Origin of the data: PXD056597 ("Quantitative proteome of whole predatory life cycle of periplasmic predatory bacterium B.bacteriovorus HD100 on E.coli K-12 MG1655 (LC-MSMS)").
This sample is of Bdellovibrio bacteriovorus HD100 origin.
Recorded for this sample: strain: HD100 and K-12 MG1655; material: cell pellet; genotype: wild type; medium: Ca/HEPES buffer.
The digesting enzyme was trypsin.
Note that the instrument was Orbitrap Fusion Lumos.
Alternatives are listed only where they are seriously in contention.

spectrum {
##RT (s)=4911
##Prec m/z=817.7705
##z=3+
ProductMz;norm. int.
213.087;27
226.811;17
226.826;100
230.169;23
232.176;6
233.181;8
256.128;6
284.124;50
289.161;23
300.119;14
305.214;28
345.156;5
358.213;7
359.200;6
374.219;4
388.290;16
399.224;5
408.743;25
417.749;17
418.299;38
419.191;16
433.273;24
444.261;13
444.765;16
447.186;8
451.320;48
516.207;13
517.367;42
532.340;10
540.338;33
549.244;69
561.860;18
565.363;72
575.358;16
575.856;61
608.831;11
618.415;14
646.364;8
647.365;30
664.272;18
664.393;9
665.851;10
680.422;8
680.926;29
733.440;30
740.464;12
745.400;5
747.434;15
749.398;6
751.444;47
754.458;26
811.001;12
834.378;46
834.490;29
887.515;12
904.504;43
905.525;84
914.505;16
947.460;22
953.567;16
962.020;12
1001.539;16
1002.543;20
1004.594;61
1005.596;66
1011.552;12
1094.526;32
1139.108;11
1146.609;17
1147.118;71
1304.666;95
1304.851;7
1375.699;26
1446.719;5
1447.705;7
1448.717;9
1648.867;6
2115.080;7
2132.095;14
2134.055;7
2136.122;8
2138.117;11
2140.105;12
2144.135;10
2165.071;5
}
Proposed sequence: [+304.2071]-LVTDTAVPDAYSYWNK[+304.2071], probability 70% or [+304.2071]-IVTDTAVPDAYSYWNK[+304.2071], probability 30%
What each peak is, taking the likeliest candidate:
b6 905.525
y2 565.363
b7 isotope 1005.596
b7 1004.594
int PDA 284.124
y1 451.320
y3 751.444
b2 517.367
b1 418.299
b4 733.440
b5 834.490
cleaved tag 305.214
y5 isotope 1002.543
y5 1001.539
y4 914.505
b3 618.415
b6-H2O 887.515
int PDAY 447.186